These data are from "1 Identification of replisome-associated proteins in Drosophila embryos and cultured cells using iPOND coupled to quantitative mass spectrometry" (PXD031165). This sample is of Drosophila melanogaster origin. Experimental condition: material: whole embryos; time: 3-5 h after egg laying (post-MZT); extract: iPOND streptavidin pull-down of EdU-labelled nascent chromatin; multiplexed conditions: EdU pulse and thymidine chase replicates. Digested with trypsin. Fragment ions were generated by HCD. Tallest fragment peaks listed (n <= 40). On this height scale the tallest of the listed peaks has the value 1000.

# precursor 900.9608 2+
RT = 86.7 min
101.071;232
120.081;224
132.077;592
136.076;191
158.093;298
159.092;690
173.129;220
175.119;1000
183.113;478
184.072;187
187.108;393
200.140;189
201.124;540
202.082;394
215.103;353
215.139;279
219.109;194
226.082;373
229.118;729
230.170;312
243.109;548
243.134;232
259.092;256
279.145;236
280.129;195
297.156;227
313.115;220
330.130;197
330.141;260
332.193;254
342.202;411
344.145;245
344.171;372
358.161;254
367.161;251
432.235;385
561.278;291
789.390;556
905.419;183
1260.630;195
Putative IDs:
1) LSNQVELLDVEEAWR 75%
Ion assignments: 175.12 (y1); 159.09 (Imm-W); 789.39 (y6); 201.12 (b2); 183.11 (b2-H2O); 342.20 (int VEL); 432.24 (y3); 344.17 (y2-NH3); 158.09 (y1-NH3); 561.28 (y4); 330.14 (int SNQ); 358.16 (int VEE); 344.15 (int DVE); 101.07 (Imm-Q); 297.16 (b3-H2O); 173.13 (a2); 330.13 (int EEA)